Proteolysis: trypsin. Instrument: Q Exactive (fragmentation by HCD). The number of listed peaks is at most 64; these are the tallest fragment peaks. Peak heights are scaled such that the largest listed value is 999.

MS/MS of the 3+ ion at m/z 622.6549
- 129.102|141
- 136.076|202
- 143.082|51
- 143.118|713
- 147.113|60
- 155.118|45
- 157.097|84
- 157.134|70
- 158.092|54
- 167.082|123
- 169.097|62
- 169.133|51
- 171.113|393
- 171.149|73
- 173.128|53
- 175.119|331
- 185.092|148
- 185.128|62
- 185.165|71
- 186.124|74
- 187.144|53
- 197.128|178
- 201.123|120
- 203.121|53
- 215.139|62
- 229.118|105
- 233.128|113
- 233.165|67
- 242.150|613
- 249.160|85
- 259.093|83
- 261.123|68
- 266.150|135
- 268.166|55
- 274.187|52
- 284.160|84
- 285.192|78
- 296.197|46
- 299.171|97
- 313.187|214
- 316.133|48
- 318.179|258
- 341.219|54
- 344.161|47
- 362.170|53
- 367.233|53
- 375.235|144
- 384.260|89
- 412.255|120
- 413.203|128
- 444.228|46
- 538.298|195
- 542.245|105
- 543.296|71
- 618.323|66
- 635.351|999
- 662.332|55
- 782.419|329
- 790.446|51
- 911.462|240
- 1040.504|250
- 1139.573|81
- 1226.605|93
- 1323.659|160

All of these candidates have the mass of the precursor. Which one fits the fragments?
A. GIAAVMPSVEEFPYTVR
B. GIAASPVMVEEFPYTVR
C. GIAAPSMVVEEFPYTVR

A fits best.

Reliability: confident, 99%
Ions assigned:
136.076: Imm-Y
143.082: int. AA
143.118: a2
157.097: int. PS-CO
157.134: int. IA-CO
158.092: y1-NH3
167.082: int. PS-H2O
171.113: b2
173.128: int. TV-CO
175.119: y1
185.092: int. PS
185.128: int. IA
201.123: int. TV
229.118: int. VE
233.128: int. PY-CO
242.150: b3
259.093: int. EE
261.123: int. PY
266.150: int. PSV-H2O
274.187: y2
284.160: int. PSV
285.192: a4
313.187: b4
316.133: int. MPS
318.179: y5²⁺
344.161: int. PYT-H2O
362.170: int. PYT
375.235: y3
384.260: a5
412.255: b5
413.203: int. PSVE
538.298: y4
542.245: int. PSVEE
543.296: b6
618.323: y5-NH3
635.351: y5
662.332: y11²⁺
782.419: y6
911.462: y7
1040.504: y8
1139.573: y9
1226.605: y10
1323.659: y11